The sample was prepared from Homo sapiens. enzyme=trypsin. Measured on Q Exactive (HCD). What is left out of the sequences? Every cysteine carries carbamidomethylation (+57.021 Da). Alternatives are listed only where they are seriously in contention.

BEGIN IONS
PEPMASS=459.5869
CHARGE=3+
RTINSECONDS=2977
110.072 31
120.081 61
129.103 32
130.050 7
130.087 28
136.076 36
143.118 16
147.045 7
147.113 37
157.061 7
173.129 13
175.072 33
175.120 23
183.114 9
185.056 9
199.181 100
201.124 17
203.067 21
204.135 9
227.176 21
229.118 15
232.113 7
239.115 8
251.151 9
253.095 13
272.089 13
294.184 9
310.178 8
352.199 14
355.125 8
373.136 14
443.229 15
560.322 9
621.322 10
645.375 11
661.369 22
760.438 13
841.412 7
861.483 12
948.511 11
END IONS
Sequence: LLDSSTVTH(ox)LFK (0.85)
Mods: oxidation on H9; Elemental formula: C62H101N15O20; Calculated monoisotopic mass: 1375.7347 Da; Precursor error: +3.0 ppm; Explained intensity: 70%; Bond coverage: 9 of 11; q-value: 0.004; Species: Homo sapiens; Precursor neutral mass: 1375.739 Da
Marked peaks: 199.181 is a2; 120.081 is Imm-F; 147.113 is y1; 175.072 is int(SS); 129.103 is y1-H2O; 110.072 is Imm-H; 130.087 is y1-NH3; 661.369 is y5; 227.176 is b2; 203.067 is int(DS); 201.124 is int(TV); 229.118 is int(LD); 173.129 is int(TV-CO); 760.438 is y6; 861.483 is y7; 948.511 is y8; 294.184 is y2; 185.056 is int(DS-H2O); 183.114 is int(TV-H2O); 204.135 is y3^2+; 560.322 is y4; 157.061 is int(SS-H2O)